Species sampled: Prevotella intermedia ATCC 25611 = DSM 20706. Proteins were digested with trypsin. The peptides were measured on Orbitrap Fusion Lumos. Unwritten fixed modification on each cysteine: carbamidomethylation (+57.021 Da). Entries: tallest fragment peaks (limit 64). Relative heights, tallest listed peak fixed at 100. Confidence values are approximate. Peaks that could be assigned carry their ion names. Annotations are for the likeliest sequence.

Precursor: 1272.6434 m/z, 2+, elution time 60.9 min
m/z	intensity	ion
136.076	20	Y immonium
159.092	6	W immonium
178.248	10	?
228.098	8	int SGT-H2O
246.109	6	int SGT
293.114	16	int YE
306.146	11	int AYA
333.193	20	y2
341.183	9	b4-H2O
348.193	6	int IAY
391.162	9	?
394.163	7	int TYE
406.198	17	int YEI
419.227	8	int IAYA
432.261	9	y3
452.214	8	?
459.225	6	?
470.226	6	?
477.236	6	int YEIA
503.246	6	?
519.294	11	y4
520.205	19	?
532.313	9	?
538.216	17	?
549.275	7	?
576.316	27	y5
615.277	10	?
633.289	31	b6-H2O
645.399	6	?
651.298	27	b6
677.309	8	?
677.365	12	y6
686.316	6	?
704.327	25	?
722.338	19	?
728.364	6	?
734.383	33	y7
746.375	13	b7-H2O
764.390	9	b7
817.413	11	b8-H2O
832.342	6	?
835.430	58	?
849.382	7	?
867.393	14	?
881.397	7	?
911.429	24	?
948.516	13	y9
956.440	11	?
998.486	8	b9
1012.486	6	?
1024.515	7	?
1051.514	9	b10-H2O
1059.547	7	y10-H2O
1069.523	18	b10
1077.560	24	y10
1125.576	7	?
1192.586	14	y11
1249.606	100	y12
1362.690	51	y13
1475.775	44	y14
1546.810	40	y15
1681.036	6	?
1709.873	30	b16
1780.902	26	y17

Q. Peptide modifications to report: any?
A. Negative.

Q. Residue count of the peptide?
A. Length: 24 residues.

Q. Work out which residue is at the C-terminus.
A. That is lysine (K).

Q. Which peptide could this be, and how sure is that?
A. LSGTYEIAYALIGDELTGTGSVWK
Estimated confidence: 0.99
Other contenders: none

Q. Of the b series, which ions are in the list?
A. b6, b7, b9, b10 and b16.

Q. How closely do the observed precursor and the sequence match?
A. The theoretical m/z is 1272.6470, which gives an error of -2.9 ppm.

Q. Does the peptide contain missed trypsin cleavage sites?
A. No missed sites.

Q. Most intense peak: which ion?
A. Peak at m/z 1249.606, assigned y12: the last 12 residues (GDELTGTGSVWK), charge 1+.